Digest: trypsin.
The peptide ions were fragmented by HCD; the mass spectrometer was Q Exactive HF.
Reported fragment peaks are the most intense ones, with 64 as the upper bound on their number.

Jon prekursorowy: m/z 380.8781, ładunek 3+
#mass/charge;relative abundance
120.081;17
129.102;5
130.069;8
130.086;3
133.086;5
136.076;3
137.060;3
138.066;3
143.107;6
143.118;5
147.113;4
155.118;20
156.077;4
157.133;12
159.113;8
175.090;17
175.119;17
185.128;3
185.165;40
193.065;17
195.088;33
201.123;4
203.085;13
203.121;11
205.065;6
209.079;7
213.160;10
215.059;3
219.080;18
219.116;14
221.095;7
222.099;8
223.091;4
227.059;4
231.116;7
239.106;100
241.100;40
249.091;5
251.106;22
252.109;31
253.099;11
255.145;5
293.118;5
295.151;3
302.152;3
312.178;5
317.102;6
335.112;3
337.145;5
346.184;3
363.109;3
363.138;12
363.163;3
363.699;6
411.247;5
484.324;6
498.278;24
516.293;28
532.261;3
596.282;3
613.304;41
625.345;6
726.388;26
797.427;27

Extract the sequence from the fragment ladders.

Precursor record: m/z 380.8781 | charge 3+ | neutral mass 1139.612 Da.

y fragments, read from the C-terminus, starting with one water and one proton (19.018):
y1 175.119: +156.101 = R
y2 312.178: +137.059 = H
y3 411.247: +99.069 = V
y4 498.278: +87.031 = S
y5 613.304: +115.026 = D
y6 726.388: +113.084 = L/I
y7 797.427: +71.039 = A
From the end of the y ladder to the whole peptide (MH+): 343.19 = a gap, left open

So far the sequence reads <gap 343.19>ALDSVHR, with masses in place of the unread parts. L = Leu or Ile.

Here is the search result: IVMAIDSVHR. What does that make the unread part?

343.19: IVM, 343.193 by calculation
Total: 1139.612 Da calculated, 1139.612 Da from the precursor.

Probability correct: 99%
Peak assignments: 175.12 (y_1+), 185.17 (a_2+), 213.16 (b_2+), 295.15 (y_2-NH3+), 302.15 (VMA internal), 312.18 (y_2+), 363.70 (y_6++), 411.25 (y_3+), 498.28 (y_4+), 596.28 (y_5-NH3+), 613.30 (y_5+), 726.39 (y_6+), 797.43 (y_7+)